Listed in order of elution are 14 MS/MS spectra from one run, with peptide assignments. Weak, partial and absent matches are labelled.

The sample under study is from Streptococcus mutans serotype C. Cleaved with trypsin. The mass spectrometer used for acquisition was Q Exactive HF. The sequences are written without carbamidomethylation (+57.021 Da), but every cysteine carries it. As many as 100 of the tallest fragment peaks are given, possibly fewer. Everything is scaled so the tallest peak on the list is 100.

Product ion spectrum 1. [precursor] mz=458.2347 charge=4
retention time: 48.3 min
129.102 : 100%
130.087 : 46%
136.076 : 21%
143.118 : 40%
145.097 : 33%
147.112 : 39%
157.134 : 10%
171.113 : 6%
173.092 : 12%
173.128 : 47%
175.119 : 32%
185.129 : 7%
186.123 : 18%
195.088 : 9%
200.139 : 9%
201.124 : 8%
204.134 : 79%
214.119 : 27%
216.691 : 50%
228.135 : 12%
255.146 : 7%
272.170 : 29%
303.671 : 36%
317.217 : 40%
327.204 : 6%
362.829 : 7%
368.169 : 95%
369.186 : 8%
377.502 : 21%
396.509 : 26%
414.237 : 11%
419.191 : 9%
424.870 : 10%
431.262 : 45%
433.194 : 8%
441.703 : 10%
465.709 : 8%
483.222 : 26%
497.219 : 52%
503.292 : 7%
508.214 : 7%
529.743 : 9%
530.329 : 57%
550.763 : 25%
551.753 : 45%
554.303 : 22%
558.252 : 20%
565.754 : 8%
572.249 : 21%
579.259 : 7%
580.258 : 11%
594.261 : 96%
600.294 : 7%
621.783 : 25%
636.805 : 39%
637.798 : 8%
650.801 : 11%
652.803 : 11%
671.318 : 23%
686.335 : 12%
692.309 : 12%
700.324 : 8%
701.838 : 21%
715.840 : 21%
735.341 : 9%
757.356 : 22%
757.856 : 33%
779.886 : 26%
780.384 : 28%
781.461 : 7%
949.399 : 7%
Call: ATVGVVGNEQHGLVNLGK, carrying a calcium ion in place of two protons (+37.947 Da) at an undetermined site (0.90)
Fragment matches: 147.11 y1, 204.13 y2, 317.22 y3, 431.26 y4, 530.33 y5, 701.84 y13++, 779.89 y15++, 173.09 b2, 565.75 b11++, 594.26 b12++, 650.80 b13++, 757.36 b15++, 129.10 y1-H2O, 130.09 y1-NH3, 186.12 y2-H2O, 414.24 y4-NH3, 145.10 a2, 327.20 internal LVN, 757.86 b15++ isotope, 780.38 y15++ isotope

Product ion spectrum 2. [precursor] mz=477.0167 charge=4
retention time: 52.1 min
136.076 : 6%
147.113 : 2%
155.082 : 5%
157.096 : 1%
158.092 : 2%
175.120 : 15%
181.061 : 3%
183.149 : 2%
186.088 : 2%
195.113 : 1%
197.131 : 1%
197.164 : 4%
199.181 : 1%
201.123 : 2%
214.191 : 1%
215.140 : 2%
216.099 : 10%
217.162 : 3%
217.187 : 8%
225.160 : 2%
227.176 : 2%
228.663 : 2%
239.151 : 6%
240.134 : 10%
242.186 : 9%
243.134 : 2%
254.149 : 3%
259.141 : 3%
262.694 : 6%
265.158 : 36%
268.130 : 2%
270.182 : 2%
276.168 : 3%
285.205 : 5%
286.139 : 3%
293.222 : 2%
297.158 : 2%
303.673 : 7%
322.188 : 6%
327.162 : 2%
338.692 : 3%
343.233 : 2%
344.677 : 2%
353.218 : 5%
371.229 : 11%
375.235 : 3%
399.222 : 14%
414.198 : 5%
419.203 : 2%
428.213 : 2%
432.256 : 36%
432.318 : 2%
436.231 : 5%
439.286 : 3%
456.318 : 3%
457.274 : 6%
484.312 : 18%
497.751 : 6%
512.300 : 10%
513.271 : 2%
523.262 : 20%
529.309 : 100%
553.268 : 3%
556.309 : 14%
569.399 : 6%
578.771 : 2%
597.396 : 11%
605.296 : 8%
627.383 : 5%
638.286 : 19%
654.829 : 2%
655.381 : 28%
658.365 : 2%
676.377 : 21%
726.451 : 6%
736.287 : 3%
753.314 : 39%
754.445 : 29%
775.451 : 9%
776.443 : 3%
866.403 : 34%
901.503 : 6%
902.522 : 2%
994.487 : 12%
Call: LKEIIVSQKLN(+0.98)DSNFR (0.99)
Fragment matches: 175.12 y1, 322.19 y2, 436.23 y3, 523.26 y4, 638.29 y5, 753.31 y6, 866.40 y7, 994.49 y8, 497.75 y8++, 605.30 y10++, 654.83 y11++, 242.19 b2, 371.23 b3, 484.31 b4, 597.40 b5, 158.09 y1-NH3, 419.20 y3-NH3, 736.29 y6-NH3, 553.27 y9-NH3++, 225.16 b2-NH3, 353.22 b3-H2O, 214.19 a2, 343.23 a3, 456.32 a4, 569.40 a5, 457.27 internal SQKL

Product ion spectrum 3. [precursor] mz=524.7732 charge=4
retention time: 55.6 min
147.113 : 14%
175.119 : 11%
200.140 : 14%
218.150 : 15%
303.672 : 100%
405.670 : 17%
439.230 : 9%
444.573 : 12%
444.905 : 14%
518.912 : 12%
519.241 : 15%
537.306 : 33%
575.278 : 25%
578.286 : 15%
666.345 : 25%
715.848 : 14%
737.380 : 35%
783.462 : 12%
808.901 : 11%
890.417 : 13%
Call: SGQVNGVVLEKPIAEGYVAK plus a calcium ion in place of two protons (+37.947 Da), site not determined (0.40)
Fragment matches: 147.11 y1, 218.15 y2, 537.31 y5, 666.35 y6, 737.38 y7, 575.28 b11++, 808.90 b16++, 200.14 y2-H2O

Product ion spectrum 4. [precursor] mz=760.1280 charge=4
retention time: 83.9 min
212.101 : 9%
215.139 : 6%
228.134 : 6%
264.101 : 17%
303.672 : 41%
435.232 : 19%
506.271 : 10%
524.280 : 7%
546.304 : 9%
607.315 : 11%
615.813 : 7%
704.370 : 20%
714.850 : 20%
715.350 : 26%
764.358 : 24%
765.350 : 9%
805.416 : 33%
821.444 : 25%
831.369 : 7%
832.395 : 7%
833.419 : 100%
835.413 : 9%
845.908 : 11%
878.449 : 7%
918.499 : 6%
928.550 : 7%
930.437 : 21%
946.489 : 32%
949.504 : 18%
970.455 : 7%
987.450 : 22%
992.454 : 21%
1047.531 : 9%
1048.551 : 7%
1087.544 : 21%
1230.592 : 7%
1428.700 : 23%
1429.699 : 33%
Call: RFIETGEITNSVNFPNMHQTLTAPYR via the M+1 peak (0.35); else RFIETGEITNSVN(+0.98)FPNMHQTLTAPYR (0.25); else RFIETGEITNSVNFPN(+0.98)MHQTLTAPYR (0.15); else RFIETGEITN(+0.98)SVNFPNMHQTLTAPYR (0.05)
Fragment matches, taking the likeliest candidate: 435.23 y3, 506.27 y4, 607.32 y5, 821.44 y7, 949.50 y8, 1428.70 y12, 714.85 y12++, 546.30 b4, 704.37 b6, 833.42 b7, 946.49 b8, 1047.53 b9, 524.28 b9++, 1230.59 b11-H2O, 615.81 b11-H2O++, 805.42 a7, 918.50 a8, 212.10 internal PN, 215.14 internal IT, 715.35 y12++ isotope, 1429.70 y12 isotope

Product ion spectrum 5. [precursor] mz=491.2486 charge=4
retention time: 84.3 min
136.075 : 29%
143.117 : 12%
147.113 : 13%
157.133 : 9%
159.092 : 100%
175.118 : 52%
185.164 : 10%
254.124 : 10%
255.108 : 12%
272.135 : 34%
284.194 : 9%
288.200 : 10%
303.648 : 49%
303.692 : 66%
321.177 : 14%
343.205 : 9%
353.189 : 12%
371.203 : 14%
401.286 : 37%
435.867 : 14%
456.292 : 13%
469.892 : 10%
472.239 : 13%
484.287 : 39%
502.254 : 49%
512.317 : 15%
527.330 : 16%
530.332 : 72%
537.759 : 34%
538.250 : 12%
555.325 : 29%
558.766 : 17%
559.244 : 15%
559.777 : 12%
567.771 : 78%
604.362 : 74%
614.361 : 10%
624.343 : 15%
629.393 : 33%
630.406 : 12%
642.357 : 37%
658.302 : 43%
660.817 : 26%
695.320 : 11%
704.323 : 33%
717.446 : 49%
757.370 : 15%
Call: no confident match

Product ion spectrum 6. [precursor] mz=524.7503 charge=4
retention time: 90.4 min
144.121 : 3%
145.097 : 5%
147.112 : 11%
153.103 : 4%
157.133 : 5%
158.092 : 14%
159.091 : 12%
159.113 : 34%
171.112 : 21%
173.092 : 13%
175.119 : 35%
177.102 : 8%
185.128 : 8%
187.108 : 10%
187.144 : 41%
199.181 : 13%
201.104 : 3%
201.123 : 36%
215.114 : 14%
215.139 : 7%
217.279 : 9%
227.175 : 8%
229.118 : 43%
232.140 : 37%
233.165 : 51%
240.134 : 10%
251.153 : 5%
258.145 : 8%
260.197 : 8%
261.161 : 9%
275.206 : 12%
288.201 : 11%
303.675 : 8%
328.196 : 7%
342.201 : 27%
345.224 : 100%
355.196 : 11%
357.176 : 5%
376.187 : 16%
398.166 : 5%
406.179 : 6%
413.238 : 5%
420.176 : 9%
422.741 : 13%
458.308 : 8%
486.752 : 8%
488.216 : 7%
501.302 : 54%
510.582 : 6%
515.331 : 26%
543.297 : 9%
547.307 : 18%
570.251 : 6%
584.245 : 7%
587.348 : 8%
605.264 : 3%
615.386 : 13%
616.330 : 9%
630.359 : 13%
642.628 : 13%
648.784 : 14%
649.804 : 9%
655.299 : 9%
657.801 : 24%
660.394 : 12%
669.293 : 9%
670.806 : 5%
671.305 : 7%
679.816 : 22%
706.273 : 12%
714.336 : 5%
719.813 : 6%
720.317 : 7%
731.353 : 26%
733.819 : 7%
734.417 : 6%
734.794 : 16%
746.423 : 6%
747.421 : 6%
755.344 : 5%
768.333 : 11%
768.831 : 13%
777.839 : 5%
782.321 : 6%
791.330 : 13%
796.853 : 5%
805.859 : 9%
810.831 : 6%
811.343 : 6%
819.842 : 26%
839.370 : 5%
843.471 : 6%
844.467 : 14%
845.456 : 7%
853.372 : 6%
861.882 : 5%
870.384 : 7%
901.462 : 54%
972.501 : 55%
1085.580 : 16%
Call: GISVEAEVGTIGGEEDGIIGR and a calcium ion in place of two protons (+37.947 Da), position not fixed by the fragments (0.90)
Fragment matches: 175.12 y1, 232.14 y2, 345.22 y3, 458.31 y4, 515.33 y5, 630.36 y6, 805.86 y16++, 870.38 y17++, 171.11 b2, 258.15 b3, 158.09 y1-NH3, 215.11 y2-NH3, 328.20 y3-NH3, 796.85 y16-H2O++, 861.88 y17-NH3++, 153.10 b2-H2O, 240.13 b3-H2O, 357.18 internal AEVG

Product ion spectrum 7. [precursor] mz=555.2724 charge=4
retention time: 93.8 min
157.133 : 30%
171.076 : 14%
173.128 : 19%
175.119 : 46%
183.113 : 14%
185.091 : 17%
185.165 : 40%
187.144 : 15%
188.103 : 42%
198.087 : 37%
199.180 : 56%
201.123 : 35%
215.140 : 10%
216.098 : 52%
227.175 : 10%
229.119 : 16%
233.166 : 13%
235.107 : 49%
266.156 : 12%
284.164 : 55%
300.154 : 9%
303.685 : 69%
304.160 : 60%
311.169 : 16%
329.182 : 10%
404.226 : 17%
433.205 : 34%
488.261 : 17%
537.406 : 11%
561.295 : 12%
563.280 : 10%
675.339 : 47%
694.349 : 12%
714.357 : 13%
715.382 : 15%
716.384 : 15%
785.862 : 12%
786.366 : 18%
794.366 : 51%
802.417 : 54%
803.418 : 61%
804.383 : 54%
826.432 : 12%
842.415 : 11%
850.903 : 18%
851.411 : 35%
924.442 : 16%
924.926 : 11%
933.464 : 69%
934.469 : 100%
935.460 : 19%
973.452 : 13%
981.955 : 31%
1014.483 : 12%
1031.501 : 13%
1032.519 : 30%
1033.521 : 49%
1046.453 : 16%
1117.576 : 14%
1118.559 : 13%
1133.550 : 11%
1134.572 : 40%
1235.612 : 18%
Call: unassigned

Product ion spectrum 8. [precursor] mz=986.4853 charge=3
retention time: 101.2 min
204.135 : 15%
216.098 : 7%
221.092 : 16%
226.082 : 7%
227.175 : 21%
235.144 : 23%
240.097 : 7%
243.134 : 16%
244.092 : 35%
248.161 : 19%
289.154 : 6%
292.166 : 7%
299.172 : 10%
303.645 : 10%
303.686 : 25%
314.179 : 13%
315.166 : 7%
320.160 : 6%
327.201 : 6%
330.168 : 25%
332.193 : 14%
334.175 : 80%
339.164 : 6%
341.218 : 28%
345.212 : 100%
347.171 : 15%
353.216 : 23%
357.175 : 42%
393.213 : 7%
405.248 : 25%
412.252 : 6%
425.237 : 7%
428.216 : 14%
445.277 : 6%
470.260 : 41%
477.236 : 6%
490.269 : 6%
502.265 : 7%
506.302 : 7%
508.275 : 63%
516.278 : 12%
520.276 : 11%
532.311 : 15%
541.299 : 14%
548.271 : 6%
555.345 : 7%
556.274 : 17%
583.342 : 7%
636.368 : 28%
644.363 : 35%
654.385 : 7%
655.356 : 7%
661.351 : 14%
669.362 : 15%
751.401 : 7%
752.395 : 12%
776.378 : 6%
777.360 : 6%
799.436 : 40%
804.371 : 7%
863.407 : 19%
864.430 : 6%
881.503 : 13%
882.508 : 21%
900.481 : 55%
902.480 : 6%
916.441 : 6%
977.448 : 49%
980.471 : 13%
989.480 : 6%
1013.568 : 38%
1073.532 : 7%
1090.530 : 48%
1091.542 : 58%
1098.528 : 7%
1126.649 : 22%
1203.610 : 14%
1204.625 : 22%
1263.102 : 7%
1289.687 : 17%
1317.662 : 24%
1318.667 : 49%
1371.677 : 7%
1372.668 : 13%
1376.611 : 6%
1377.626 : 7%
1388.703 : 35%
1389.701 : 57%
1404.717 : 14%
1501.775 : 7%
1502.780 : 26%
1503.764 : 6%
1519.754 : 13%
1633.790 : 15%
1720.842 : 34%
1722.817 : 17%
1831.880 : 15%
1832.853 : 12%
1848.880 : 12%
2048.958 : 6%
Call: LGYVSLEFAQ(+0.98)QSNDDYLLTYKYPTK (0.65); else LGYVSLEFAQQ(+0.98)SNDDYLLTYKYPTK (0.30)
Positional isomers that this scan does not fully resolve.
Fragment matches, taking the likeliest candidate: 248.16 y2, 345.21 y3, 508.28 y4, 636.37 y5, 799.44 y6, 900.48 y7, 1013.57 y8, 1126.65 y9, 1404.72 y11, 1519.75 y12, 1633.79 y13, 1720.84 y14, 1848.88 y15, 989.48 y16++, 2048.96 y17, 1098.53 y18++, 1263.10 y21++, 334.18 b3, 520.28 b5, 327.20 y3-H2O, 490.27 y4-H2O, 1501.78 y12-H2O, 1831.88 y15-NH3, 916.44 y15-NH3++, 502.27 b5-H2O, 1091.54 b10-H2O, 980.47 p-H2O+++, 320.16 internal GYV, 330.17 internal SLE, 393.21 internal TYK, 477.24 internal SLEF, 556.27 internal TYKY

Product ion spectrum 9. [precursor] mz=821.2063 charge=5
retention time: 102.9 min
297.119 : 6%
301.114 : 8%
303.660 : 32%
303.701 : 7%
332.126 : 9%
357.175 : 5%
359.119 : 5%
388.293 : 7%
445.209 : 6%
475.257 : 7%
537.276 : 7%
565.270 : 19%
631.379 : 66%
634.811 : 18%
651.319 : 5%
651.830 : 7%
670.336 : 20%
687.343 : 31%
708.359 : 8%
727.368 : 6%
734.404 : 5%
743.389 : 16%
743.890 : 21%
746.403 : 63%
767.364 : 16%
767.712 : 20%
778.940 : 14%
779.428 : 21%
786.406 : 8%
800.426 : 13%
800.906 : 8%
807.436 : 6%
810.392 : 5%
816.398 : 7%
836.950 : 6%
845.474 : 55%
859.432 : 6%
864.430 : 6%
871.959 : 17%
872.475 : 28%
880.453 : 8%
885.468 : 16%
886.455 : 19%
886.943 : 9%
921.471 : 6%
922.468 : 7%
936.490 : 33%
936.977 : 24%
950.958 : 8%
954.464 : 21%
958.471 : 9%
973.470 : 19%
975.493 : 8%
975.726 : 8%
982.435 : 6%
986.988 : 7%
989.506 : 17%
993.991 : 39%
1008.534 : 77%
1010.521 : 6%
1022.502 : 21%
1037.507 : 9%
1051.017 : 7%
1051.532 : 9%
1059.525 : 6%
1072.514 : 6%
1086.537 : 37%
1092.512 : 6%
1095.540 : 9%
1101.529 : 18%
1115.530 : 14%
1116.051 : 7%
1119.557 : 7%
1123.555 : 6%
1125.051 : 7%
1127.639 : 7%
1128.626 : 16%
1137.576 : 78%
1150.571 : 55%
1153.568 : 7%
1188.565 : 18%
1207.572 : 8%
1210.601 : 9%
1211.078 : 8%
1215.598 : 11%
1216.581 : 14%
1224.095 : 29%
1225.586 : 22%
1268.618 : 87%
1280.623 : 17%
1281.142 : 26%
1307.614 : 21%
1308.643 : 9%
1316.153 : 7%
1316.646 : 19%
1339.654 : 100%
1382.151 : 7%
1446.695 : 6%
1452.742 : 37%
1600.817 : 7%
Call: AMAELN(+0.98)HPNIVAIRDIGEEDGQQFLAMEYVDGADLKK (0.40); else AMAELNHPN(+0.98)IVAIRDIGEEDGQQFLAMEYVDGADLKK (0.35); else AMAELNHPNIVAIRDIGEEDGQQFLAMEYVDGADLKK via the M+1 peak (0.05)
Fragment matches, taking the likeliest candidate: 388.29 y3, 631.38 y6, 746.40 y7, 845.47 y8, 1008.53 y9, 1137.58 y10, 1268.62 y11, 634.81 y11++, 1339.65 y12, 670.34 y12++, 1452.74 y13, 864.43 y15++, 1092.51 b10, 880.45 b16++, 1095.54 b20++, 1382.15 b25++, 1119.56 b30+++, 871.96 b16-NH3++, 1086.54 b20-H2O++, 1115.53 b21-NH3++, 1316.65 b24-H2O++, 301.11 internal DGQ, 332.13 internal MAE, 357.18 internal GADL, 359.12 internal DGAD, 445.21 internal MAEL

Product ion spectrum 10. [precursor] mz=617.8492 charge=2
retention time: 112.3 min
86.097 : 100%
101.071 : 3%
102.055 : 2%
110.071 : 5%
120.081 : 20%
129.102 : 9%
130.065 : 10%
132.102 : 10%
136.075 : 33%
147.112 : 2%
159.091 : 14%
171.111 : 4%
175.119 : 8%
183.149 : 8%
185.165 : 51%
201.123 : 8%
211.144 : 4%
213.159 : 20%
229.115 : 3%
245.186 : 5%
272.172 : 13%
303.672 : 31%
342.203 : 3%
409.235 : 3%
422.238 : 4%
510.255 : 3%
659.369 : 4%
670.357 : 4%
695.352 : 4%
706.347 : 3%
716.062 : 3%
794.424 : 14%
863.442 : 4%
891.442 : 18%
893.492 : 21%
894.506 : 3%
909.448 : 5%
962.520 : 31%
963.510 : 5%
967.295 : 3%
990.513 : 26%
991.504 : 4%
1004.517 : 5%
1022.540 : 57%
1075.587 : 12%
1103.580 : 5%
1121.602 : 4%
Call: LVEVVEEAVII + a sodium ion in place of a proton (+21.982 Da) (site open) (0.90)
Fragment matches: 132.10 y1, 245.19 y2, 695.35 y6, 794.42 y7, 893.49 y8, 1022.54 y9, 1121.60 y10, 213.16 b2, 342.20 b3, 891.44 b8, 990.51 b9, 1103.58 b10, 1004.52 y9-H2O, 185.17 a2, 863.44 a8, 962.52 a9, 171.11 internal AV, 86.10 immonium L/I, 102.06 immonium E

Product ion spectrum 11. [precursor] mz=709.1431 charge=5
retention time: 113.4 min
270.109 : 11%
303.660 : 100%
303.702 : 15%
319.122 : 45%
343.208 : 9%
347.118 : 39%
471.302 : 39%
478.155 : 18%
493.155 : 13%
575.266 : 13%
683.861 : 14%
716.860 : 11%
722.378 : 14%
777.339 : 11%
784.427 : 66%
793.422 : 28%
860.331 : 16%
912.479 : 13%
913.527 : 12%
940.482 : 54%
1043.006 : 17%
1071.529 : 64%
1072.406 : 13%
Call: MPMQEWGPDLTGIDFDDIIYYQKPTDKPAR via the M+1 peak (0.60)
Fragment matches: 343.21 y3, 471.30 y4, 784.43 y7, 683.86 y11++, 1043.01 y17++, 860.33 b7, 1072.41 b9, 270.11 internal GPD, 493.16 internal DFDD

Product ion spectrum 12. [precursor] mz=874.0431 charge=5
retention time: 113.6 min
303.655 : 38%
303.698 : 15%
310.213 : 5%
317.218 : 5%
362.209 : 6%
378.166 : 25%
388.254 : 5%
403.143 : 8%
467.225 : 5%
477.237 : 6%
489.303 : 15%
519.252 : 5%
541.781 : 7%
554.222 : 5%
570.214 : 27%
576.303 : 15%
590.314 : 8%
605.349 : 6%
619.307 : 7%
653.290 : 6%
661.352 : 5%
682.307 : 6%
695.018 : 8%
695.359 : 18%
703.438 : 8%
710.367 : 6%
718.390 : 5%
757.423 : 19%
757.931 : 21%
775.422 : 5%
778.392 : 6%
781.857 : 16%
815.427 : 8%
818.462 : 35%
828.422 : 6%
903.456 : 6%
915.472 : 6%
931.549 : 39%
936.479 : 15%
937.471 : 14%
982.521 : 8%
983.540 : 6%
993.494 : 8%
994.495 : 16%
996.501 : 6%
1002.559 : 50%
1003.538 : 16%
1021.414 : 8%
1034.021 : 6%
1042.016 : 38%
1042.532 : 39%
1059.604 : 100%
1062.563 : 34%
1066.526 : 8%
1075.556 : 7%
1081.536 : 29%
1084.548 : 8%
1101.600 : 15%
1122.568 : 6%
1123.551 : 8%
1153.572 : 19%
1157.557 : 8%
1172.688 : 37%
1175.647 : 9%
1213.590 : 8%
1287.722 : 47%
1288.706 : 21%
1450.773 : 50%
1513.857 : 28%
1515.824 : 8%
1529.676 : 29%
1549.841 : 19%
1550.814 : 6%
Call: ADFGYVINAHPELQVILTADDPNNEDPQLISQEIAHHIK via the M+1 peak (0.80)
Fragment matches: 605.35 y5, 1062.56 y9, 1175.65 y10, 757.42 y13++, 936.48 y16++, 993.49 y17++, 1042.02 y18++, 695.02 y18+++, 937.47 y25+++, 554.22 b5, 653.29 b6, 1084.55 b20++, 982.52 b18-H2O++, 757.93 y13++ isotope

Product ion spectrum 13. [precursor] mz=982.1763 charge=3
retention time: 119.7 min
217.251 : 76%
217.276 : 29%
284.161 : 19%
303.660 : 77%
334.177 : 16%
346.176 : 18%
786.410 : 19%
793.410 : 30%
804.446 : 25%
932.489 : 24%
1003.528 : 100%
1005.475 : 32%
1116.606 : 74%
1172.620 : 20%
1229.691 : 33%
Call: LGYFDEMKESLSQSVILAQETAEKVK via the M+1 peak (0.60)
Fragment matches: 804.45 y7, 932.49 y8, 1003.53 y9, 1116.61 y10, 1229.69 y11, 334.18 b3

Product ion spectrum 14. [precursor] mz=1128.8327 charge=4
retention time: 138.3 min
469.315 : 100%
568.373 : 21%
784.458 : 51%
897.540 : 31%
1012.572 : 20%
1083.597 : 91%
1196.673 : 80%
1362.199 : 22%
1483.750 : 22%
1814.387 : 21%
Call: IIAGNGVFICNECVELSQEIIREELAEEVLADLSEVPKPK via the M+1 peak (0.35); else IIAGN(+0.98)GVFICNECVELSQEIIREELAEEVLADLSEVPKPK (0.10); else IIAGNGVFICN(+0.98)ECVELSQEIIREELAEEVLADLSEVPKPK (0.10)
The 1 Da shift has two readings: isotope or deamidation.
Fragment matches, taking the likeliest candidate: 469.32 y4, 568.37 y5, 784.46 y7, 897.54 y8, 1012.57 y9, 1083.60 y10, 1196.67 y11